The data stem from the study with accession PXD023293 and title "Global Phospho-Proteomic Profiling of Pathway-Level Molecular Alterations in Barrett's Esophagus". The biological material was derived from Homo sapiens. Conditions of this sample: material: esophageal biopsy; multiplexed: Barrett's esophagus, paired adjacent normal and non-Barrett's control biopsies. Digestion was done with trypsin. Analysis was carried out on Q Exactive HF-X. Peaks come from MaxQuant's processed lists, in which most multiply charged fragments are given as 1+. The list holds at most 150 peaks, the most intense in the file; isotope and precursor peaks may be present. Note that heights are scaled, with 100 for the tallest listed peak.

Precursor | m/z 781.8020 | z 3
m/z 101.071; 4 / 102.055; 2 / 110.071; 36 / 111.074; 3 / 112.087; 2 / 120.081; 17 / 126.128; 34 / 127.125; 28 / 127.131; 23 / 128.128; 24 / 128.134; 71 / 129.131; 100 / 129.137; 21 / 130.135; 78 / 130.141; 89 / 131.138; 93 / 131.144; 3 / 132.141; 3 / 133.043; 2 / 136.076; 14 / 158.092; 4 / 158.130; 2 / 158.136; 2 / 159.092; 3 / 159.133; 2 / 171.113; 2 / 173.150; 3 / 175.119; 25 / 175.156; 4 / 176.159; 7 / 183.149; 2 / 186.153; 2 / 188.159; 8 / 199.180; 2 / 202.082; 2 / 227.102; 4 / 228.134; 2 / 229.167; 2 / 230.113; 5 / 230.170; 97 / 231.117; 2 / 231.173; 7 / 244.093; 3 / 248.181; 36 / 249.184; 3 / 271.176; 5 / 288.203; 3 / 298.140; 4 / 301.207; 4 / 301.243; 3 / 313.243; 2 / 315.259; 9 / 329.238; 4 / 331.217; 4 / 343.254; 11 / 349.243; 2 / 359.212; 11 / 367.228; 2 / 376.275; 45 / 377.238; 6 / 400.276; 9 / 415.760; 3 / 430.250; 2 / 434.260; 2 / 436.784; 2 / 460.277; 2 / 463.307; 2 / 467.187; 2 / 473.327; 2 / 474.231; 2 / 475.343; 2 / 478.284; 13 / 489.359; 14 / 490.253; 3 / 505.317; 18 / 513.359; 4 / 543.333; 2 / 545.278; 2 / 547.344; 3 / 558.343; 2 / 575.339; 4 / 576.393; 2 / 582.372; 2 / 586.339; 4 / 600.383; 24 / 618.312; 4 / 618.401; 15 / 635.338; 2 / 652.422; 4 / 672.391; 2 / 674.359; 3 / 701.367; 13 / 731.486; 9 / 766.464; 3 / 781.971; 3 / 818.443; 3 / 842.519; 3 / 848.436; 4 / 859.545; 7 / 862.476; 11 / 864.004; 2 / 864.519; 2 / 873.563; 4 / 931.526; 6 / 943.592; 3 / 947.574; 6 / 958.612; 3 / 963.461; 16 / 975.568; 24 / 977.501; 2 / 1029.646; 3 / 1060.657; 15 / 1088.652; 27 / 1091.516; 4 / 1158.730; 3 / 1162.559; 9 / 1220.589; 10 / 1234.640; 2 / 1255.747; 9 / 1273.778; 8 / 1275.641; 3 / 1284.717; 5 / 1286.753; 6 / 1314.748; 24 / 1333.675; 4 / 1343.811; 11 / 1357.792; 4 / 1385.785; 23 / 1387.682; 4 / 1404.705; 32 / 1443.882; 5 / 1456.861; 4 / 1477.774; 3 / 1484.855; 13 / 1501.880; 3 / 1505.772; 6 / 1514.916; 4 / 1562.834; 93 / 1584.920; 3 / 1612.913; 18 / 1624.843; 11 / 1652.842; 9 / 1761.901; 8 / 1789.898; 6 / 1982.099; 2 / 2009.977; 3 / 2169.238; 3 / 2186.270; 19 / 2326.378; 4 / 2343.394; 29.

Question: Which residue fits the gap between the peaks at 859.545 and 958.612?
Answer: With a residue mass of 99.068, valine (V) matches the gap of 99.067.

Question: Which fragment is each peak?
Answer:
Q immonium 101.071
E immonium 102.055
reporter 126.128
reporter 127.125
reporter 127.131
reporter 128.128
reporter 128.134
reporter 129.131
reporter 129.137
reporter 130.135
reporter 130.141
reporter 131.138
reporter 131.144
reporter M+1 132.141
intact tag 230.170
intact tag M+1 231.173
int PEA 298.140
a1 331.217
b1 359.212
y1 376.275
b2 490.253
y2 505.317
b3 618.312
y3 618.401
y4 731.486
y5-NH3 842.519
y5 859.545
a4 947.574
y6 958.612
b4 975.568
y7 1029.646
a5 1060.657
b5 1088.652
y9 1255.747
a7 1286.753
b7 1314.748
a8 1357.792
b8 1385.785
a9 1456.861
b9 1484.855
a10 1584.920
b10 1612.913
p 2343.394

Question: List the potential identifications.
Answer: (tmt)-EMQK(tmt)LPEAVQLIEK(tmt) (99%)